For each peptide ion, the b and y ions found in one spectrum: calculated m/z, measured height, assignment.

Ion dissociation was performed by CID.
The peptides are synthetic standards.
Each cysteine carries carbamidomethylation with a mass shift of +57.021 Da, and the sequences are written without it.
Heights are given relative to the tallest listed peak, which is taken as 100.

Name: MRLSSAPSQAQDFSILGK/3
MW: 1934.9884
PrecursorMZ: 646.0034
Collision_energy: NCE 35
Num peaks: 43
204.134 13 y2
244.636 1 b4++
259.171 2 y5++
288.149 2 b2
317.218 21 y3
323.671 2 b6++
372.197 6 b7++
390.219 1 y7++
401.233 3 b3
415.713 9 b8++
430.302 12 y4
454.248 11 y8++
479.742 23 b9++
488.265 9 b4
489.766 22 y9++
515.261 64 b10++
517.334 18 y5
553.796 16 y10++
575.297 14 b5
579.290 41 b11++
597.312 6 y11++
636.804 100 b12++
646.334 3 b6
664.403 27 y6
681.357 6 y13++
710.338 14 b13++
724.873 5 y14++
743.387 4 b7
753.854 17 b14++
768.389 4 y15++
779.430 47 y7
810.396 36 b15++
824.931 7 y16++
830.419 18 b8
866.938 82 b16++
895.449 12 b17++
902.981 2 y17++
907.488 58 y8
958.477 14 b9
978.525 42 y9
1029.515 10 b10
1106.584 6 y10
1193.616 4 y11

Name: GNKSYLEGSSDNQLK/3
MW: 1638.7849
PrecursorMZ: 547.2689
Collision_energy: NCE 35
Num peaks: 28
260.197 4 y2
300.167 2 b3
309.166 1 y5++
332.177 3 b6++
352.682 7 y6++
387.199 6 b4
388.255 11 y3
396.198 26 y7++
424.709 31 y8++
468.725 14 b9++
489.230 11 y9++
502.298 5 y4
512.241 13 b10++
569.754 5 b11++
617.325 19 y5
627.304 100 y11++
663.346 14 b6
670.820 3 y12++
690.805 7 b13++
704.357 24 y6
734.868 5 y13++
747.347 28 b14++
791.389 8 y7
792.389 26 b7
848.411 18 y8
849.410 14 b8
936.442 2 b9
977.453 1 y9

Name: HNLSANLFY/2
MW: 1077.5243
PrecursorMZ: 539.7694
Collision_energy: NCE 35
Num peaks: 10
182.081 15 y1
329.150 30 y2
375.698 27 b7++
442.234 3 y3
449.233 100 b8++
523.262 3 b5
556.277 2 y4
637.305 8 b6
750.389 65 b7
897.458 46 b8